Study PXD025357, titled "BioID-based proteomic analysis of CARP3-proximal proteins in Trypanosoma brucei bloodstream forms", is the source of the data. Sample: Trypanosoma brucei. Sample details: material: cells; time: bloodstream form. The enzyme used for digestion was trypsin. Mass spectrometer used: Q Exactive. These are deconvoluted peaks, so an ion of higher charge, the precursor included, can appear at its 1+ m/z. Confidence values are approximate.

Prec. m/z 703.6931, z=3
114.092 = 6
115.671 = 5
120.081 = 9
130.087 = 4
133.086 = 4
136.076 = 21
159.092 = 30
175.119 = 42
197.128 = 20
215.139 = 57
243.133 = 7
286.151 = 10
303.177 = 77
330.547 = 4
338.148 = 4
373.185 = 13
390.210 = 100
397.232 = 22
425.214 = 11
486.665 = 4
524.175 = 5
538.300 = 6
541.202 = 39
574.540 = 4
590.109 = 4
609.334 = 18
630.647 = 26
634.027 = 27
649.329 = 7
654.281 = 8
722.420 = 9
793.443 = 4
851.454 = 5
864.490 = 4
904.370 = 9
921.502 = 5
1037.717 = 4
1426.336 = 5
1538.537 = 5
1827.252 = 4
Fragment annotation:
imm Y 136.076
y1 175.119
a2 215.139
b2 243.133
y2-NH3 286.151
y2 303.177
y3-NH3 373.185
y3 390.210
PNNV internal 425.214
y4-NH3 524.175
PNNVL internal 538.300
y4 541.202
PNNVLA internal 609.334
b6-H2O 649.329
y5 654.281
b8 851.454
y7 904.370
Candidates:
1) EIPNNVLALAAVSYLC(+47.98)SQR 40%
Neutral mass: 2108.057 Da